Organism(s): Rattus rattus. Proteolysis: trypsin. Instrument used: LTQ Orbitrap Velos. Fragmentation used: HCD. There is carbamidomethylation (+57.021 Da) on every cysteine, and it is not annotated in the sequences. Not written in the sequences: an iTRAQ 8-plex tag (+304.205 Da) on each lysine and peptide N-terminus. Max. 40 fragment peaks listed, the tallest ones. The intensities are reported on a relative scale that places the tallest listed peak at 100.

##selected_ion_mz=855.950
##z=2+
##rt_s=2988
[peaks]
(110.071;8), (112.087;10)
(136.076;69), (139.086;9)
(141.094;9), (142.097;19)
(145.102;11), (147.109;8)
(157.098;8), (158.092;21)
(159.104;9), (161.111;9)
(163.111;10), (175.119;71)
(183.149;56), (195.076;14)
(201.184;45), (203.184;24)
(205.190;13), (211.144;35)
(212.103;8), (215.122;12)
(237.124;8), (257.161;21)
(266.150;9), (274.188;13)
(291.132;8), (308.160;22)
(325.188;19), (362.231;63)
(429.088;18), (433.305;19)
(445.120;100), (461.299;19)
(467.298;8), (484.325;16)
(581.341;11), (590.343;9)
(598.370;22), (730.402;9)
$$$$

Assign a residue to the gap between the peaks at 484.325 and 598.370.
Subtraction gives 114.045, which matches the residue mass of asparagine (N) (114.043).

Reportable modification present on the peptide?
Negative.

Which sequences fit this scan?
GVEGTYSDNPIVR (0.99)

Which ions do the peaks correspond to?
y1 175.12; y2 274.19; y4 484.33; y5 598.37; b1 362.23; b2 461.30; b3 590.34; y1-NH3 158.09; y2-NH3 257.16; y4-NH3 467.30; y5-NH3 581.34; b5-H2O 730.40; a2 433.31; internal PI-CO 183.15; internal PI 211.14; internal NP 212.10; internal NPI 325.19; Imm-R-NH3 112.09; Imm-Y 136.08

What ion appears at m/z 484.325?
The ion at m/z 484.325 is y4, corresponding to the last 4 residues (PIVR), charge 1+.

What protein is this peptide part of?
N-acetylglucosamine-1-phosphotransferase subunits alpha/beta (Gnptab, D3ZKE0, Rattus norvegicus), residues 575 to 587; it is shared, with other genes numbering 1.

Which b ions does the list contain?
b1, b2 and b3.